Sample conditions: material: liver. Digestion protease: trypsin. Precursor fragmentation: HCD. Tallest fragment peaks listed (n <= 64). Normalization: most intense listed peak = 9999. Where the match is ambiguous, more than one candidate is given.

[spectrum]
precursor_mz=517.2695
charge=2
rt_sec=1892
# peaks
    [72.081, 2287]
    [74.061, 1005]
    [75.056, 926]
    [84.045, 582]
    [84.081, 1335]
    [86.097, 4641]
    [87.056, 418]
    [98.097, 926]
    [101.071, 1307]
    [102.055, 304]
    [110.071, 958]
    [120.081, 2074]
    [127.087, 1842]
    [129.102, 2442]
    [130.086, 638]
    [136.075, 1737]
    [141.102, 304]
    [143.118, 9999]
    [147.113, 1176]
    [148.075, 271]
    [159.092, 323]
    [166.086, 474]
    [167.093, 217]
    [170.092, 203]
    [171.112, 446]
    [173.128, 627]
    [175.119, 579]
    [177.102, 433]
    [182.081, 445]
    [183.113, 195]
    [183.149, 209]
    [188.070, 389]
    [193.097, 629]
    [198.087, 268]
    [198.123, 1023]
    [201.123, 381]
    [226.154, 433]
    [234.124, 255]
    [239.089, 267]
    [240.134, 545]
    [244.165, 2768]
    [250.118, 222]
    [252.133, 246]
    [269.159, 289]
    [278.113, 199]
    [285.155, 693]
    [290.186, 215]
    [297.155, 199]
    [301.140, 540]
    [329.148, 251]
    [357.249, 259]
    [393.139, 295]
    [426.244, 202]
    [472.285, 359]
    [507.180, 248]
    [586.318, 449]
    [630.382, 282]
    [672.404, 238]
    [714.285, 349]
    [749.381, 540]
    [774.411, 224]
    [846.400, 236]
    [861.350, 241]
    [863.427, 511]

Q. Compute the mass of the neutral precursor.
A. With 1.00728 as the proton mass, (m/z − 1.00728) × 2 = 1032.524 Da.

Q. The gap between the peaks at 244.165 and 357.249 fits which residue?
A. The match is leucine or isoleucine (L/I): gap 113.084, residue mass 113.084.

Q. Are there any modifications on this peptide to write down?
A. Yes, carbamidomethylation on the N-terminus.

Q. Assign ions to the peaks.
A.
- 147.113: y1 +K
- 244.165: y2 +P
- 357.249: y3 +I
- 586.318: y6 +GGD
- 749.381: y7 +Y
- 863.427: y8 +N
- 171.112: b1 +[Carbamidomethyl]-I
- 285.155: b2 +N
- 129.102: y1-H2O
- 130.086: y1-NH3
- 226.154: y2-H2O
- 846.400: y8-NH3
- 143.118: a1
- 250.118: internal NY-CO
- 278.113: internal NY
- 393.139: internal YGGD
- 84.081: immonium K-NH3
- 86.097: immonium L/I
- 87.056: immonium N
- 136.075: immonium Y

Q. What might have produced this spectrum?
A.
1. [Carbamidomethyl]-INYGGDIPK 90%

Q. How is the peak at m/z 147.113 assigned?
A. The peak at m/z 147.113 belongs to y1, i.e. the last residue (K), charge 1+.